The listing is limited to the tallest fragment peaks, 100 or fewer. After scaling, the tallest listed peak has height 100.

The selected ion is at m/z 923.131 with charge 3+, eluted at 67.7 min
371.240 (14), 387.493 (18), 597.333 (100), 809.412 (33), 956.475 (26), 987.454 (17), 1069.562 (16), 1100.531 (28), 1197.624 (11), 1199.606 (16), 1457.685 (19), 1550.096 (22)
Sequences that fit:
1. AVVSGDHSAYLVEEIQLFPDPEPVR (0.90)
Mods: none
Formula: C125H191N31O40
Monoisotopic mass: 2766.3865 Da
Share of listed intensity explained: 88%
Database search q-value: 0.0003
From protein: Semaphorin-4A (SEMA4A, Q5EA85)
Location: 447-471
Species: Bos taurus
Fragment matches: 371.240 (y3), 597.333 (y5), 809.412 (y7), 956.475 (y8), 987.454 (b10), 1069.562 (y9), 1100.531 (b11), 1197.624 (y10), 1199.606 (b12), 1457.685 (b14)

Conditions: Sampled organism(s): Bos taurus. The sample: strain: TBL20 (BL20 infected with Theileria annulata Hissar); material: extracellular vesicles from culture supernatant; treatment: Theileria annulata infection; time: 12 hours conditioning; medium: RPMI with 20% EV-depleted fetal calf serum; extract: ultracentrifugation EV pellet, tryptic digest. For digestion, trypsin was used. The mass spectrometer was Q Exactive.